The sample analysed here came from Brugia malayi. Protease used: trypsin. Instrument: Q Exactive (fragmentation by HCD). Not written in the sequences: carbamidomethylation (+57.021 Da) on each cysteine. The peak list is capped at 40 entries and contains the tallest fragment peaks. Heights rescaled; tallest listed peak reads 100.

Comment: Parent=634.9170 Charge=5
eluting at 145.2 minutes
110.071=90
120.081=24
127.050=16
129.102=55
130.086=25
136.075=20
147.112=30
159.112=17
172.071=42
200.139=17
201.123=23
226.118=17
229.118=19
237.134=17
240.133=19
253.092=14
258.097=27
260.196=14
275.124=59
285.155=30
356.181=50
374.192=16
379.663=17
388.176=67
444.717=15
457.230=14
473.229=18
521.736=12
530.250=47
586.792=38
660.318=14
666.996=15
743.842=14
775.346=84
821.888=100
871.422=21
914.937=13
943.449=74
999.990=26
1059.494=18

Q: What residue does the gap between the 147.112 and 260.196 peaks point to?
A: Observed 113.084, residue mass 113.084, matched to leucine or isoleucine (L/I).

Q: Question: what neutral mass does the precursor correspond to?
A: Take the m/z, subtract 1.00728, multiply what remains by 5, and you get 3169.549 Da.

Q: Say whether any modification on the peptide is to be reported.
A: Negative.

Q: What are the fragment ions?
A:
147.112 → y1
260.196 → y2
743.842 → y12^2+
821.888 → y14^2+
871.422 → y15^2+
914.937 → y16^2+
943.449 → y17^2+
999.990 → y18^2+
666.996 → y18^3+
275.124 → b2
374.192 → b3
660.318 → b6
775.346 → b7
388.176 → b7^2+
444.717 → b8^2+
473.229 → b9^2+
1059.494 → b10
530.250 → b10^2+
586.792 → b11^2+
129.102 → y1-H2O
130.086 → y1-NH3
356.181 → b3-H2O
457.230 → b4-H2O
229.118 → b4-H2O^2+
379.663 → b7-NH3^2+
521.736 → b10-NH3^2+
172.071 → GN internal
201.123 → VT internal
237.134 → HV internal
253.092 → HD internal
285.155 → IGN internal
110.071 → imm H

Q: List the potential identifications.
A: HHVTANDIGNILGSVGVDCEHDKVEDVIK
Conf.: very high

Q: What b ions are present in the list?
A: b2, b3, b6, b7, b8, b9, b10 and b11.

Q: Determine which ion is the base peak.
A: m/z 821.888 represents y14^2+, namely the last 14 residues (GVDCEHDKVEDVIK), charge 2+.

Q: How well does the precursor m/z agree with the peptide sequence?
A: +0.8 ppm, based on a calculated m/z of 634.9165.